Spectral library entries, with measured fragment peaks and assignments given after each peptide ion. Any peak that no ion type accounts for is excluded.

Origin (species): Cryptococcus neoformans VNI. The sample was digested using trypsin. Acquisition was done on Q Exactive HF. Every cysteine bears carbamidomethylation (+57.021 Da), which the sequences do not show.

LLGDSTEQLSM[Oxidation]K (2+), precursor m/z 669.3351
• 74.061,3 immonium T
• 84.081,4 immonium K-NH3
• 86.097,70 immonium L/I
• 129.102,13 y1-H2O
• 130.086,2 y1-NH3
• 143.118,1 int. LG-CO
• 147.113,10 y1
• 171.113,3 int. LG
• 199.180,100 a2
• 227.175,52 b2
• 230.150,2 y2-CH4SO
• 235.074,2 int. SM[Oxidation]
• 284.197,6 b3
• 286.139,2 int. LGD
• 294.148,3 y2
• 317.182,2 y3-CH4SO
• 381.180,13 y3
• 399.223,9 b4
• 494.263,4 y4
• 612.792,3 y11++
• 622.320,3 y5
• 637.330,2 precursor-CH4SO++
• 751.365,3 y6
• 939.441,2 y8
ID confidence: 0.99

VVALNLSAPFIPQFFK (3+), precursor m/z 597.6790
• 60.045,7 immonium S
• 70.066,44 immonium P
• 72.081,29 immonium V
• 84.045,3 immonium Q-NH3
• 86.097,100 immonium L/I
• 87.056,3 immonium N
• 120.081,16 immonium F
• 129.102,5 y1-H2O
• 147.112,4 y1
• 171.149,28 a2
• 199.144,21 b2
• 217.134,12 int. PF-CO
• 226.118,6 int. PQ
• 228.134,6 int. LN
• 245.128,20 int. PF
• 270.180,7 b3
• 294.182,3 y2
• 299.171,6 int. ALN
• 333.684,4 y5++
• 339.203,3 int. IPQ
• 341.218,3 int. LNL
• 358.211,10 int. PFI
• 373.187,6 int. PQF
• 412.254,3 int. ALNL
• 441.249,5 y3
• 497.308,4 b5
• 512.287,10 y8++
• 666.360,45 y5
• 679.413,4 b7-H2O
• 779.439,5 y6
ID confidence: 0.99

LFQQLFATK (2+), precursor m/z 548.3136
• 74.061,3 immonium T
• 84.045,6 immonium Q-NH3
• 84.081,5 immonium K-NH3
• 86.097,100 immonium L/I
• 101.071,23 immonium Q
• 120.081,52 immonium F
• 129.102,10 y1-H2O
• 130.086,4 y1-NH3
• 147.113,12 y1
• 233.165,84 a2
• 242.150,1 int. QL
• 248.160,8 y2
• 257.124,4 int. QQ
• 261.159,27 b2
• 276.134,8 int. FQ
• 301.189,2 y3-H2O
• 319.197,13 y3
• 370.206,1 int. QQL
• 389.217,8 b3
• 404.193,1 int. FQQ
• 409.231,7 y7-H2O++
• 418.236,3 y7++
• 466.265,16 y4
• 483.257,3 y8-NH3++
• 489.283,1 a4
• 491.771,5 y8++
• 500.250,4 b4-NH3
• 517.276,4 b4
• 579.349,11 y5
• 630.361,1 b5
• 689.400,2 y6-H2O
• 690.384,2 y6-NH3
• 707.409,11 y6
• 817.453,2 y7-H2O
• 818.437,4 y7-NH3
• 835.464,11 y7
• 982.541,1 y8
ID confidence: 0.99